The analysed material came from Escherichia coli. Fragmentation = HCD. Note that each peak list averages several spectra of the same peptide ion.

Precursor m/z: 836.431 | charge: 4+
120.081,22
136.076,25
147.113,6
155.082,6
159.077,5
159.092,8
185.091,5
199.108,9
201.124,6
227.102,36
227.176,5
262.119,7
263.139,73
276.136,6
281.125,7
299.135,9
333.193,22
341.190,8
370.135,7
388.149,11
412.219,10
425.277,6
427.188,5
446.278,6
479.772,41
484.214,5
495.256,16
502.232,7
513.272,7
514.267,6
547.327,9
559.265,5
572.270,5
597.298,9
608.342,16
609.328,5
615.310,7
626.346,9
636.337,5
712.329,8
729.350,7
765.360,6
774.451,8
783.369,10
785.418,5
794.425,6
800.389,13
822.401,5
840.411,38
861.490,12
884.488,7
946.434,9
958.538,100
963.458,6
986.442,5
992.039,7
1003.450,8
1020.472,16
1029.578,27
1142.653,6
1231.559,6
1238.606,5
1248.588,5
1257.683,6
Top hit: ASQNTLNAYGPMLPELLGGSADLAPSNLTIWK
P(correct): 99%
Modified residues: none
Molecular formula: C149H236N38O47S
Monoisotopic mass: 3341.6966 Da
Explained intensity: 63%
Backbone bonds with an ion: 18 of 31
Protein: Transketolase 2 (tktB, P33570)
Position in protein: 359-390
Species: Escherichia coli
Identified fragments:
136.076  imm. Y
147.113  y1
155.082  internal GP
159.077  b2
159.092  imm. W
185.091  internal PS
199.108  internal PE-CO
227.102  internal PE
227.176  internal LL
281.125  internal PSN-H2O
299.135  internal PSN
333.193  y2
412.219  internal PSNL
446.278  y3
479.772  y8^2+
484.214  b5-H2O
502.232  b5
513.272  internal PSNLT
547.327  y4
597.298  b6-H2O
615.310  b6
626.346  internal PSNLTI
712.329  b7-NH3
729.350  b7
774.451  y6
783.369  b8-NH3
800.389  b8
861.490  y7
946.434  b9-NH3
958.538  y8
963.458  b9
1003.450  b10-NH3
1020.472  b10
1029.578  y9
1142.653  y10
1231.559  b12-NH3
1248.588  b12
1257.683  y11